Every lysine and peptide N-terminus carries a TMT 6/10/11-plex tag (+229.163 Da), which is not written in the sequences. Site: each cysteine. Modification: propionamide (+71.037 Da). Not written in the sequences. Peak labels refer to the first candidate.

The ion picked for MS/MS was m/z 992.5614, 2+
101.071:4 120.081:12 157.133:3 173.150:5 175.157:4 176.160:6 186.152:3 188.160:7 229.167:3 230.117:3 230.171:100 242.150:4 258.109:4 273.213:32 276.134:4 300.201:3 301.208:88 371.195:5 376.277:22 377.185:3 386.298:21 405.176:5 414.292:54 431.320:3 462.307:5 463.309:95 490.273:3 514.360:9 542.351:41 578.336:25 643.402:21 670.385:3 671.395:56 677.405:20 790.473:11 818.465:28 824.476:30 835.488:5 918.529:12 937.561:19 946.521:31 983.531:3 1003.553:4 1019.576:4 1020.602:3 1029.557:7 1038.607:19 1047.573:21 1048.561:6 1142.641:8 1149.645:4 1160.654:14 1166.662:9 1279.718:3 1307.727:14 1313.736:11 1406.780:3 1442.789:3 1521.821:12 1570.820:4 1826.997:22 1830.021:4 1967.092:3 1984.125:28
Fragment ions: imm(Q) = 101.071; imm(F) = 120.081; whole tag = 230.171; int(IQ) = 242.150; int(QE) = 258.109; a1 = 273.213; int(FQ) = 276.134; b1 = 301.208; int(IQE) = 371.195; y1 = 376.277; int(FQT) = 377.185; a2 = 386.298; int(QEF) = 405.176; b2 = 414.292; y2 = 463.309; a3 = 514.360; b3 = 542.351; y3 = 578.336; a4 = 643.402; b4 = 671.395; y4 = 677.405; a5 = 790.473; b5 = 818.465; y5 = 824.476; a6 = 918.529; y6 = 937.561; b6 = 946.521; a7 = 1019.576; y7-18 = 1020.602; b7-18 = 1029.557; y7 = 1038.607; b7 = 1047.573; b8-18 = 1142.641; y8-17 = 1149.645; b8 = 1160.654; y8 = 1166.662; b9 = 1307.727; y9 = 1313.736; b10 = 1406.780; y10 = 1442.789; b11 = 1521.821; parent = 1984.125
Proposed peptide: AIQEFQTLFVDSK, very high, 99%
Mods: only the fixed ones
Chemical formula: C86[13C]8H148N18[15N]2O26
Calculated monoisotopic mass: 1983.1083 Da
Bonds covered: 12 of 12
From protein: Acyl-coenzyme A thioesterase THEM4 (Them4, Q3UUI3)
Taxon: Mus musculus
Observed mass: 1983.108 Da
Stretches of unproven order: none

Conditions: Sample source (organism): Mus musculus. Sample conditions: material: brain myelin; mixed conditions: wild type and FA2H knockout at 6, 13 and 17 months. Digestion: trypsin. Measured on LTQ Orbitrap Velos. Processing: isotope clusters collapsed and converted to charge 1; other peaks left as measured.